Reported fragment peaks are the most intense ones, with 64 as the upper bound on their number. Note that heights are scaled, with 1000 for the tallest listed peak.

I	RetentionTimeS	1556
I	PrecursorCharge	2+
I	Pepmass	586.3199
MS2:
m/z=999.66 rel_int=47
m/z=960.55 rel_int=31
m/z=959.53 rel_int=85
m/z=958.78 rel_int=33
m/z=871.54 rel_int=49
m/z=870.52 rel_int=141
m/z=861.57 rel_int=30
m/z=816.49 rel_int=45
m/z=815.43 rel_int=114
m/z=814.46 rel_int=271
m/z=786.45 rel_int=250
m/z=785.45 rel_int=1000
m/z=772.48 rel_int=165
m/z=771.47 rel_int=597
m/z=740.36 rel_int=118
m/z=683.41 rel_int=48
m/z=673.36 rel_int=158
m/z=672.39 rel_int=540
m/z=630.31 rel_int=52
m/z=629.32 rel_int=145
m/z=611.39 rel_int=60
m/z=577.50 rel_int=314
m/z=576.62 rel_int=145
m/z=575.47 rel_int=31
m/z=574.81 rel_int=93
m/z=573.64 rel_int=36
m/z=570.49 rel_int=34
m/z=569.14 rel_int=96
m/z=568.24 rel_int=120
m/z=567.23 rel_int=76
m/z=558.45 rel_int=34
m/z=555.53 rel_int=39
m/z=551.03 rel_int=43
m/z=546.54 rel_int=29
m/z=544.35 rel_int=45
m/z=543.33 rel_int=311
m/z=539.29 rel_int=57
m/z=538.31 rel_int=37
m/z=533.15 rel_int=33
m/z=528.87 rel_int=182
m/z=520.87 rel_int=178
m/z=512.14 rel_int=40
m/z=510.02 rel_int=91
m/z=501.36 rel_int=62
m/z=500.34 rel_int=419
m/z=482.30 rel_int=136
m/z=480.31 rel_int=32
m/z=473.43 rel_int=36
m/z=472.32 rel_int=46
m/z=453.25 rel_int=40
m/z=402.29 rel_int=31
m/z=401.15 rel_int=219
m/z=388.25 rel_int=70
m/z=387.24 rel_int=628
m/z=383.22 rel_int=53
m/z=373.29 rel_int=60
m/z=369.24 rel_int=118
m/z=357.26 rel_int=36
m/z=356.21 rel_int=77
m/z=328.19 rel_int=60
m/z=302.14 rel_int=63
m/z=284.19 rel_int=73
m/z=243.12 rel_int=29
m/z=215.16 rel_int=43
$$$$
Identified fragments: 401.15 y3, 500.34 y4, 629.32 y5, 814.46 y7, 243.12 b2, 543.33 b5, 672.39 b6, 771.47 b7, 383.22 y3-H2O, 482.30 y4-H2O, 611.39 y5-H2O, 740.36 y6-NH3, 215.16 a2, 387.24 a4, 577.50 p-H2O^2, 402.29 y3 13C, 501.36 y4 13C, 544.35 b5 13C, 630.31 y5 13C, 673.36 b6 13C, 772.48 b7 13C, 815.43 y7 13C
First choice: ELDGQEVLLR - probable
PTMs: none
Error: +0.7 ppm
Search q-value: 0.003
Precursor neutral mass: 1170.625 Da

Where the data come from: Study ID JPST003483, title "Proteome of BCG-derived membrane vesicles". The sample was obtained from Mycobacterium tuberculosis variant bovis BCG. The sample: strain: BCG; material: membrane vesicles; extract: SDS-PAGE in-gel tryptic digest. The protease here was trypsin. Acquired on LTQ Orbitrap Velos Pro. MS2 resolution: low (0.5 m/z tolerance).